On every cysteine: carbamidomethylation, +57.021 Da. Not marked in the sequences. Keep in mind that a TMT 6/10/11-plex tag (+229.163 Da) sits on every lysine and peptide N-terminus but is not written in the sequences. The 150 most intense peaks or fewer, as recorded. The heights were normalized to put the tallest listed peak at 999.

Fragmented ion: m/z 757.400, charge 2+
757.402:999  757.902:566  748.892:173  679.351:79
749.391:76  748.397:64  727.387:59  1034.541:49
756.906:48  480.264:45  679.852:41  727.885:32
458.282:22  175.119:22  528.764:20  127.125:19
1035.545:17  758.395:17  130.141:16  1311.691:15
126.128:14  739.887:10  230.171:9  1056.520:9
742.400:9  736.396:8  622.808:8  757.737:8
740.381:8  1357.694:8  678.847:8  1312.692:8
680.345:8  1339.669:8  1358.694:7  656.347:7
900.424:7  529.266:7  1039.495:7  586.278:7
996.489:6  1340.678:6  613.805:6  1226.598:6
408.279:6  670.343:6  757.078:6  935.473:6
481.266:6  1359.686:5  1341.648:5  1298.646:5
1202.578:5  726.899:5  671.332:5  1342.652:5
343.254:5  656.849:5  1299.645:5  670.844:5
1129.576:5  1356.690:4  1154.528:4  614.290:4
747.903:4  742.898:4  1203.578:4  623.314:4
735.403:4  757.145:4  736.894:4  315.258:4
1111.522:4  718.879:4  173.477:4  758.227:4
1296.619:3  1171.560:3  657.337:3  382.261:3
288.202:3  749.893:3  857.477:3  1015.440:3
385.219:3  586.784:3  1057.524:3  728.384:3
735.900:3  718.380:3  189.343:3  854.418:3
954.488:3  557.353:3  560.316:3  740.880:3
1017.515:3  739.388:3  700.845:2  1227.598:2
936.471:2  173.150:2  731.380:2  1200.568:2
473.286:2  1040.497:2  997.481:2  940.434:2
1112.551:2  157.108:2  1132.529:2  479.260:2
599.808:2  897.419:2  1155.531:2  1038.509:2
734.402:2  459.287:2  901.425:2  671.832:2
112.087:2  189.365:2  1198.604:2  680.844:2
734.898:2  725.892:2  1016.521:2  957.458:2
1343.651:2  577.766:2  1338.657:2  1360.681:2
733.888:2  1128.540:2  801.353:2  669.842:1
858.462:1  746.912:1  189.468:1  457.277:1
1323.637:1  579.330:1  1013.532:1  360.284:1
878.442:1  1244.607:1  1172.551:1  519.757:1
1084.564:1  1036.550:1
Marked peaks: -
Interpretation: no reliable match

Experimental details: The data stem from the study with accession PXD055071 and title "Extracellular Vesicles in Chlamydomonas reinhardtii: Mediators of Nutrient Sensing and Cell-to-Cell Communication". Species of origin: Chlamydomonas reinhardtii. Conditions of this sample: material: extracellular vesicles from culture medium. The proteins had been digested by trypsin. Spectra were acquired by HCD fragmentation; the instrument was Orbitrap Fusion.